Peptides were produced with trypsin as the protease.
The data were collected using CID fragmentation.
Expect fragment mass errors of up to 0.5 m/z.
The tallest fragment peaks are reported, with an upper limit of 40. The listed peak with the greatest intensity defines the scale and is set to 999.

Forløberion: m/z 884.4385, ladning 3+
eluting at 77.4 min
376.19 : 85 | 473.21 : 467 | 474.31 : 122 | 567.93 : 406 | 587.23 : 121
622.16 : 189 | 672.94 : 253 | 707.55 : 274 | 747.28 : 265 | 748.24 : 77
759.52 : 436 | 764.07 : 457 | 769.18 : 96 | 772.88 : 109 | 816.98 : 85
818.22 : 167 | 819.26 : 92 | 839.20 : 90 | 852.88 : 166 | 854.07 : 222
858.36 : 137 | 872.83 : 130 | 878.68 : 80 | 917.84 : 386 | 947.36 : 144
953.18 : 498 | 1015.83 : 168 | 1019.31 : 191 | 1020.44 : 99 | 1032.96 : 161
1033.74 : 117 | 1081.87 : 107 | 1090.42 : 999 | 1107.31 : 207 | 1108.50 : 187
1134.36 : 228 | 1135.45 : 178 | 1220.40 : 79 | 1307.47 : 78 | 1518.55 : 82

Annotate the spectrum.
376.19 y1
473.21 y2
587.23 y3
747.28 y4
818.22 y5
947.36 y6
1107.31 y7
1220.40 y8
1307.47 y9
759.52 y11++
816.98 y12++
1015.83 y15++
622.16 b3
769.18 b4
1019.31 b6
1134.36 b7
567.93 b7++
672.94 b9++
772.88 b11++
852.88 b12++
917.84 b13++
953.18 b14++
1032.96 b15++
1090.42 b16++
878.68 p-H2O+++
474.31 y2 M+1
748.24 y4 M+1
819.26 y5 M+1
1020.44 b6 M+1
1135.45 b7 M+1

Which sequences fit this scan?
#1 (tmt)-YNDFLHDPLSLC(cam)EAC(cam)NPK(tmt) 0.99

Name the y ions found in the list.
y1, y2, y3, y4, y5, y6, y7, y8, y9, y11, y12 and y15.

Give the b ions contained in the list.
b3, b4, b6, b7, b9, b11, b12, b13, b14, b15 and b16.